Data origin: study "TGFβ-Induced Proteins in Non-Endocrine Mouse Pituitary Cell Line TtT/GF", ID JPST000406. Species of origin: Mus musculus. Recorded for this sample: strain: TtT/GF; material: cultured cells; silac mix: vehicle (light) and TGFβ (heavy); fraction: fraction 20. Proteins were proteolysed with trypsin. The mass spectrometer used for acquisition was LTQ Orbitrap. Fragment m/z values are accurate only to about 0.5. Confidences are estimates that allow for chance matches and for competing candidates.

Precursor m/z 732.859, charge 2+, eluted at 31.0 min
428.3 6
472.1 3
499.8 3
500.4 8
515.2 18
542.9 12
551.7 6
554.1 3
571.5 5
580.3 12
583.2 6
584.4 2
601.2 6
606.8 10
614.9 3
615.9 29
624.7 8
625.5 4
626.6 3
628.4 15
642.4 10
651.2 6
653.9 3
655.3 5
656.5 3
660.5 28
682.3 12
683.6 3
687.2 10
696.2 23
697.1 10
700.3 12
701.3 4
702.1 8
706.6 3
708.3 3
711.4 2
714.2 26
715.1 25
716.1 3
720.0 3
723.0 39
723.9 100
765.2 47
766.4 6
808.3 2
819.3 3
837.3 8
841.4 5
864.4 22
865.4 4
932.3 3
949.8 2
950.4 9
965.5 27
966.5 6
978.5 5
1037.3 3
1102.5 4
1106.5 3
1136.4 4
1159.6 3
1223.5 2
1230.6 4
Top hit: YAAGHTVHLSSC(+57.02)R(+6.02) (high)
Molecular formula: C55[13C]6H95N21O19S | Calculated monoisotopic mass: 1463.7035 Da | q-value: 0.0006 | Taxon: Mus musculus | Observed mass: 1463.703 Da | Stretches of unproven order: Y1-A2, S11-R13
Annotation:
- y(3)+, 428.3
- a(5)+, 472.1
- y(4)+, 515.2
- y(9)-H2O++, 542.9
- y(10)++, 580.3
- b(6)-H2O+, 583.2
- b(6)-H2O+ iso1, 584.4
- b(6)+, 601.2
- y(11)-H2O++, 606.8
- y(11)++, 615.9
- y(5)+, 628.4
- y(12)-H2O++, 642.4
- b(7)-H2O+, 682.3
- b(7)+, 700.3
- b(7)+ iso1, 701.3
- precursor-H2O++, 723.9
- y(6)+, 765.2
- y(6)+ iso1, 766.4
- b(8)-H2O+, 819.3
- y(7)+, 864.4
- y(7)+ iso1, 865.4
- b(9)+, 950.4
- y(8)+, 965.5
- y(8)+ iso1, 966.5
- y(9)+, 1102.5
- b(11)-H2O+, 1106.5
- y(10)+, 1159.6
- y(11)+, 1230.6